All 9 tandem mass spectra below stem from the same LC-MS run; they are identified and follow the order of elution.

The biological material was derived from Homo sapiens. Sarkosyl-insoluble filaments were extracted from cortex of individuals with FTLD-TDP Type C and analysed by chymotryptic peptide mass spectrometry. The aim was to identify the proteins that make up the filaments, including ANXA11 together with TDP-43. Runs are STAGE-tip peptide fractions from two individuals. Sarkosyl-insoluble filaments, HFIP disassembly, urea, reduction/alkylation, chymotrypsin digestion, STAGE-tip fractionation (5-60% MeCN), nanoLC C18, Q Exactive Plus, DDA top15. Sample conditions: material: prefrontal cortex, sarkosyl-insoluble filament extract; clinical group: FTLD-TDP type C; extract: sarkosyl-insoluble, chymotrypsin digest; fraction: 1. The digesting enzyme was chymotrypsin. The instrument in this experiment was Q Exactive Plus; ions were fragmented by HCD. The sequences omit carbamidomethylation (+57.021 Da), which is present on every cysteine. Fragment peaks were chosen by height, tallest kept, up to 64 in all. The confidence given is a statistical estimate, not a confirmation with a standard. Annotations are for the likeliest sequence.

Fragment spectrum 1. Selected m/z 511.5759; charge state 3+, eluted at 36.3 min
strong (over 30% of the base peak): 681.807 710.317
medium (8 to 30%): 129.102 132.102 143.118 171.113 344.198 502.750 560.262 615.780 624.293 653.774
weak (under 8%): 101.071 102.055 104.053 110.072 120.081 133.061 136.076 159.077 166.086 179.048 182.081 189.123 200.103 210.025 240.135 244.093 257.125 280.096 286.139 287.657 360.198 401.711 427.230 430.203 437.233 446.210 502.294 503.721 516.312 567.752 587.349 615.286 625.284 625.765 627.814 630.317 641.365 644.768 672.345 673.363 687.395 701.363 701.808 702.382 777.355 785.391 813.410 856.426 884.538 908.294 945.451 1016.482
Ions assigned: 710.32 [y12²⁺]; 681.81 [y11²⁺]; 624.29 [y10²⁺]; 502.75 [y8²⁺]; 344.20 [y5²⁺]; 615.78 [y10-NH3²⁺]; 560.26 [y9²⁺]; 132.10 [y1]; 171.11 [b2]; 143.12 [a2]; 101.07 [immonium Q]; 701.81 [y12-NH3²⁺]; 437.23 [y7²⁺]; 244.09 [internal DQ]; 687.40 [y5]; 856.43 [y7-NH3]; 615.29 [y10-H2O²⁺]; 102.06 [immonium E]; 104.05 [immonium M]; 286.14 [b3]; 401.71 [y6²⁺]; 785.39 [y6-NH3]
Putative peptide: LGDQDMAN(deam)NRREL
Probability correct: 0.98
Formula: C60H101N21O24S

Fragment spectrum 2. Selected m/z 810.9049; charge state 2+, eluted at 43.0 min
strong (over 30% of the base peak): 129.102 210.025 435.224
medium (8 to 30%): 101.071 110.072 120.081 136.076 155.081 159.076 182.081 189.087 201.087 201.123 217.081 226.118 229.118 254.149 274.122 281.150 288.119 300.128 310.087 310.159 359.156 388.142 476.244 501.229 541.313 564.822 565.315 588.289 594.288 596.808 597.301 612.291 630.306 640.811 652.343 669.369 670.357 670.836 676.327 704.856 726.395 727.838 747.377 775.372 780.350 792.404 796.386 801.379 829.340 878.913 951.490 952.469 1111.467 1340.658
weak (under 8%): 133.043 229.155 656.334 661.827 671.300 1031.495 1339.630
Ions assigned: 182.08 [y1]; 281.15 [y2]; 669.37 [b6]; 780.35 [y7-NH3]; 726.40 [b7]; 951.49 [b9]; 136.08 [immonium Y]; 288.12 [internal SAE]; 596.81 [b12-H2O²⁺]; 300.13 [b3]; 101.07 [immonium Q]; 541.31 [b5]; 597.30 [b12-NH3²⁺]; 652.34 [b6-NH3]; 661.83 [b13-NH3²⁺]
Putative peptide: NGQKLQGPQTSAEVY selected as M+1
Probability correct: 0.98
Formula: C69H110N20O25

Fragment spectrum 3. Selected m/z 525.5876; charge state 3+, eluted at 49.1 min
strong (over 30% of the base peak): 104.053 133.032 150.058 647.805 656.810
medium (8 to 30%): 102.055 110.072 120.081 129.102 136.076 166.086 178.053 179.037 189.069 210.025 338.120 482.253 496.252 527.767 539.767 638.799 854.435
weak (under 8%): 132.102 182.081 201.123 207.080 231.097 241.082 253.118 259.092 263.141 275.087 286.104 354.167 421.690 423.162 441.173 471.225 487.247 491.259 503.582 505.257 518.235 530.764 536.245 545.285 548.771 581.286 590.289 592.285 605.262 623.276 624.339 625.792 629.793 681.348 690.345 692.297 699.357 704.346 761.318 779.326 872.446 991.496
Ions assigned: 647.81 [b12-H2O²⁺]; 150.06 [y1]; 656.81 [b12²⁺]; 104.05 [immonium M]; 110.07 [immonium H]; 539.77 [b10-H2O²⁺]; 496.25 [b9-H2O²⁺]; 102.06 [a1]; 854.44 [b8-H2O]; 548.77 [b10²⁺]; 505.26 [b9²⁺]; 590.29 [b11-H2O²⁺]; 872.45 [b8]; 241.08 [b2-H2O]; 259.09 [b2]; 704.35 [b13-H2O²⁺]; 231.10 [a2]; 991.50 [b9-H2O]; 263.14 [y2]; 441.17 [internal HSTD]; 354.17 [b3-H2O]
Putative peptide: EELVRASSHSTDLM
Probability correct: 0.90
Formula: C64H107N19O25S

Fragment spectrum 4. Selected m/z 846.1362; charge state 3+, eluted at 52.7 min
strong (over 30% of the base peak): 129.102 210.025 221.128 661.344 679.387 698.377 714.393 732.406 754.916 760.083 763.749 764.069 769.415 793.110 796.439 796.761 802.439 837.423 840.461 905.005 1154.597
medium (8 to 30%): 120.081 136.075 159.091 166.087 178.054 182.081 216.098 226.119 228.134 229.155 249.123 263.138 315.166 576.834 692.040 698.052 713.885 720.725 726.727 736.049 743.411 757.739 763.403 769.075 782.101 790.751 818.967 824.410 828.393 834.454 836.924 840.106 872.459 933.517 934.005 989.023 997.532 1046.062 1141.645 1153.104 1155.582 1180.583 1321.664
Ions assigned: 698.38 [b11²⁺]; 840.46 [parent-NH3³⁺]; 754.92 [b12²⁺]; 905.01 [b15²⁺]; 933.52 [b16²⁺]; 818.97 [b13²⁺]; 1046.06 [b18²⁺]; 1141.65 [y11]; 576.83 [b9²⁺]
Putative peptide: RNKIREQNLQDIKTAGPQSQVL
Probability correct: 0.90
Formula: C107H186N36O35

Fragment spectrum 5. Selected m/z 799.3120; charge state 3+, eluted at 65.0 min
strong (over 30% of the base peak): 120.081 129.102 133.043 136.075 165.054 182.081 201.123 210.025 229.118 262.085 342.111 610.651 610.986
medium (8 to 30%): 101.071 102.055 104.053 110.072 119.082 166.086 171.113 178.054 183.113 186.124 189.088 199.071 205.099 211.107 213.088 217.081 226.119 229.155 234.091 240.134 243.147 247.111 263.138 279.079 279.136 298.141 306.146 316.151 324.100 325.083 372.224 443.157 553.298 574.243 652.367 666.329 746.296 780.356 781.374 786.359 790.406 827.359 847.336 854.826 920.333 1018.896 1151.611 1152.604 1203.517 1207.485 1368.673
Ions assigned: 342.11 [y2]; 136.08 [immonium Y]; 182.08 [y1]; 133.04 [immonium C(cam)]; 324.10 [y2-H2O]; 847.34 [b8]; 102.06 [immonium E]; 920.33 [b16²⁺]; 854.83 [b15²⁺]; 443.16 [y3]; 226.12 [b2-NH3]; 104.05 [immonium M]; 1018.90 [b18-NH3²⁺]; 746.30 [b7]; 243.15 [b2]; 574.24 [b5]
Putative peptide: NKSEDGDTPDMKCDDMLTCY selected as M+1
Probability correct: 0.90
Formula: C94H147N25O40S4

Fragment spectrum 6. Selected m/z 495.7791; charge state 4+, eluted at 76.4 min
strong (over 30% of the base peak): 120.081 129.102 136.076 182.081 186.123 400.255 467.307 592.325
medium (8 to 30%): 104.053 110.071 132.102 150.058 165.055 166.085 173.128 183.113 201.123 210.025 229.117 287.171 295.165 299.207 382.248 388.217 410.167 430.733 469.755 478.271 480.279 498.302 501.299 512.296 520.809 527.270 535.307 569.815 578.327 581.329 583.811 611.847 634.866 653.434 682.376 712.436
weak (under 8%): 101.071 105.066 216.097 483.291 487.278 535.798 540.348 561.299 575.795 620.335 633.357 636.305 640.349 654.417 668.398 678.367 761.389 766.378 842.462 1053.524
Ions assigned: 400.26 [internal TGKI]; 182.08 [y1]; 136.08 [immonium Y]; 592.33 [b10²⁺]; 581.33 [y5]; 287.17 [internal TGK]; 201.12 [a2]; 682.38 [y6]; 583.81 [b10-NH3²⁺]; 712.44 [b6]; 388.22 [internal TTGK]; 480.28 [y4]; 535.31 [b9²⁺]; 229.12 [b2]; 295.17 [y2]; 498.30 [b4]; 299.21 [internal GKI]; 640.35 [b11-NH3²⁺]; 842.46 [b15²⁺]
Putative peptide: LDIRLTKDNNLTTGKIY selected as M+2
Probability correct: 0.98
Formula: C87H148N24O28

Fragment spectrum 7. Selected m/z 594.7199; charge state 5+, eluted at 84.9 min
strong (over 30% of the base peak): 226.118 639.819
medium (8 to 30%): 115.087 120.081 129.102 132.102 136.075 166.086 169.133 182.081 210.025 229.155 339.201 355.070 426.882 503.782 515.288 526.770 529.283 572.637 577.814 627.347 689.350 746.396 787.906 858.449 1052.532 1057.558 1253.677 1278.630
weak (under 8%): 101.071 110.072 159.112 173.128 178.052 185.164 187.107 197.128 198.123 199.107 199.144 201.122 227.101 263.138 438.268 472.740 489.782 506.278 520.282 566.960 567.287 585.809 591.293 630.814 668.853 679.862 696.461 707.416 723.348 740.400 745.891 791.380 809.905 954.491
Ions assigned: 639.82 [y10²⁺]; 226.12 [internal PQ]; 572.64 [y14³⁺]; 120.08 [immonium F]; 339.20 [internal PQL]; 515.29 [b5]; 1057.56 [b10]; 1253.68 [b12]; 166.09 [y1]; 689.35 [y11²⁺]; 426.88 [y10³⁺]; 1278.63 [y10]; 526.77 [y8²⁺]; 627.35 [b12²⁺]; 577.81 [b11²⁺]; 169.13 [internal PV-CO]; 858.45 [y14²⁺]; 746.40 [y12²⁺ isotope]; 1052.53 [y8]; 529.28 [b10²⁺]; 101.07 [immonium Q]; 630.81 [y10-H2O²⁺]; 159.11 [a2]; 197.13 [internal PV]; 745.89 [y12²⁺]; 227.10 [internal PE]; 520.28 [b10-H2O²⁺]; 438.27 [internal VPQL]; 201.12 [internal SL]; 187.11 [b2]; 173.13 [internal SL-CO]; 198.12 [internal PQ-CO]; 591.29 [y9²⁺]; 472.74 [b9²⁺]; 707.42 [y5]; 199.11 [internal PE-CO]
Putative peptide: VSLSQEGRSLPVPQLVPETEDEKKRF selected as M+1
Probability correct: 0.99
Formula: C130H214N36O43

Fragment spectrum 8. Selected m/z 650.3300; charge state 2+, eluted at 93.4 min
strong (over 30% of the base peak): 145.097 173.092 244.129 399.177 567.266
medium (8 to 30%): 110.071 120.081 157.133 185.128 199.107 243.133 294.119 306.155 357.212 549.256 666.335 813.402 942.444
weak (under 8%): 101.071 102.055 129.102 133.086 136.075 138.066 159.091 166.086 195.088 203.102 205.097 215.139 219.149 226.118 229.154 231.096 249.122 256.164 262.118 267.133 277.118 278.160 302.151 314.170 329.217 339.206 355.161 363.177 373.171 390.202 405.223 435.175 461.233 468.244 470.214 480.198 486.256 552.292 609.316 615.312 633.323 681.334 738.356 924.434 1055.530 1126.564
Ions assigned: 567.27 [y5]; 244.13 [b3]; 173.09 [b2]; 399.18 [y3]; 145.10 [a2]; 110.07 [immonium H]; 666.34 [y6]; 813.40 [y7]; 306.16 [internal PAH]; 942.44 [y8]; 157.13 [internal AL-CO]; 120.08 [immonium F]; 185.13 [internal AL]; 243.13 [internal LE]; 357.21 [b4]; 1055.53 [y9]; 363.18 [internal PAHG]; 329.22 [a4]; 314.17 [internal ALE]; 924.43 [y8-H2O]; 215.14 [internal LE-CO]; 195.09 [internal HG]; 1126.56 [y10]; 468.24 [b5-H2O]; 277.12 [internal EF]; 486.26 [b5]; 390.20 [internal LEF]; 470.21 [y4]; 226.12 [b3-H2O]; 405.22 [internal VPAH]; 249.12 [internal EF-CO]; 159.09 [immonium W]; 262.12 [y2]; 615.31 [b6-H2O]; 633.32 [b6]; 102.06 [immonium E]; 339.21 [b4-H2O]; 256.16 [internal AAL]; 205.10 [y1]
Putative peptide: TAALEFVPAHGW selected as M+1
Probability correct: 0.99
Formula: C62H87N15O16

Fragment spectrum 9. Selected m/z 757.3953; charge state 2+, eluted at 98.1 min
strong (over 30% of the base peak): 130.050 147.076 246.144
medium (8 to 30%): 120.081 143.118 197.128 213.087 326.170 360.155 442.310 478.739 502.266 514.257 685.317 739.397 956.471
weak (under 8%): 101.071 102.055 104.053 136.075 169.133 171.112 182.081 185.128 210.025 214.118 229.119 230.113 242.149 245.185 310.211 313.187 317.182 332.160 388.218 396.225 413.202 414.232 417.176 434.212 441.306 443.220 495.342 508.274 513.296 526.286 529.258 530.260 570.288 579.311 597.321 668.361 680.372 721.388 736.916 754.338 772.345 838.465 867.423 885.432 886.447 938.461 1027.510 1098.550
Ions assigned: 147.08 [y1]; 130.05 [y1-NH3]; 246.14 [y2]; 213.09 [internal PD]; 326.17 [internal LPD]; 502.27 [a5]; 685.32 [internal PDFPLD]; 360.16 [internal PDF]; 143.12 [a2]; 120.08 [immonium F]; 530.26 [b5]; 597.32 [internal PLDSLA]; 171.11 [b2]; 570.29 [internal PDFPL]; 101.07 [immonium Q]; 526.29 [internal PLDSL]; 242.15 [internal AAV]; 313.19 [internal AAAV]; 413.20 [internal PLDS]; 185.13 [internal LA]; 317.18 [y3]; 229.12 [y2-NH3]; 388.22 [y4]; 214.12 [internal AAA]
Putative peptide: GLPDFPLDSLAAAVQ
Probability correct: 0.85
Formula: C69H108N16O22